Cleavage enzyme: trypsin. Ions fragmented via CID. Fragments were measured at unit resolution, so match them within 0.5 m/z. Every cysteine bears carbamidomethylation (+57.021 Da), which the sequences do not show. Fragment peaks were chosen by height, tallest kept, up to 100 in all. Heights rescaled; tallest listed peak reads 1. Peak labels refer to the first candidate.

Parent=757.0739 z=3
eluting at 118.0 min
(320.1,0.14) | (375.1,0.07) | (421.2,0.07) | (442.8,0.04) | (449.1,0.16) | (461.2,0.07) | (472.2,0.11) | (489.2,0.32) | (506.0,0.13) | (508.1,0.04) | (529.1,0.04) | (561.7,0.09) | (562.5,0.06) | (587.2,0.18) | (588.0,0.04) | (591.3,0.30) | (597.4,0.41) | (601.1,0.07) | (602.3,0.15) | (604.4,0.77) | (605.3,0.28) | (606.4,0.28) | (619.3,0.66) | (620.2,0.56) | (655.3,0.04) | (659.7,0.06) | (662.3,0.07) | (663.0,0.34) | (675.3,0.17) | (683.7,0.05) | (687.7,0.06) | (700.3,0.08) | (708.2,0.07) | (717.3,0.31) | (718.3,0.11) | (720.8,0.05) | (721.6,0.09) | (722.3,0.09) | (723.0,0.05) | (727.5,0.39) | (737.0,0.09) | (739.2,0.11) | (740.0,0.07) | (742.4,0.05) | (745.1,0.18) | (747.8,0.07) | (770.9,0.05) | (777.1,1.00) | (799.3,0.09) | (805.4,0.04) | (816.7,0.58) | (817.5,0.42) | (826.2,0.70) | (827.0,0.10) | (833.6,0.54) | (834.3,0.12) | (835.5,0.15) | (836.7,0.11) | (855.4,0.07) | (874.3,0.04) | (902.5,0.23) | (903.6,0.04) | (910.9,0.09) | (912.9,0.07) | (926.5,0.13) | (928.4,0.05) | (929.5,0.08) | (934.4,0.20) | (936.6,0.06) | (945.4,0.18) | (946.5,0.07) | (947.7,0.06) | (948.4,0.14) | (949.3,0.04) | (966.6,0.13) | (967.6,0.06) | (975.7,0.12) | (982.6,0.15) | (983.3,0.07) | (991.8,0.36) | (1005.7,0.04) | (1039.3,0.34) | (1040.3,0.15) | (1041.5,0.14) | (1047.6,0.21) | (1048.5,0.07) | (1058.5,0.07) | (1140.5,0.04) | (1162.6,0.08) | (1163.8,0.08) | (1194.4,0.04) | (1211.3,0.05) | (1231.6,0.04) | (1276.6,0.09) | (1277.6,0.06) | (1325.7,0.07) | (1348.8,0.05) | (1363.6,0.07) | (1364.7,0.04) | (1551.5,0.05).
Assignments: 489.2 -> y5, 604.4 -> y6, 717.3 -> y7, 816.7 -> y8, 1058.5 -> y10, 721.6 -> y13²⁺, 835.5 -> y15²⁺, 948.4 -> y17²⁺, 601.1 -> b5, 606.4 -> b10²⁺, 1325.7 -> b11, 727.5 -> b12²⁺, 777.1 -> b13²⁺, 833.6 -> b14²⁺, 1005.7 -> b18²⁺, 472.2 -> y5-NH3, 926.5 -> y9-H2O, 826.2 -> y15-H2O²⁺, 597.4 -> b10-H2O²⁺, 663.0 -> b11²⁺ or y12-H2O²⁺, 605.3 -> y6+i, 718.3 -> y7+i
Possible peptides:
1) [+42.0106]-MAERANLVFHNKVIDGTAIK 0.99
PTMs: acetylation on the N-terminus | Formula: C100H165N29O29S | Bonds covered: 10 of 19 | Observed mass: 2268.200 Da | Order taken from the database: M1-E3, R4-A5, N6-L7, V8-H10, G16-A18, I19-K20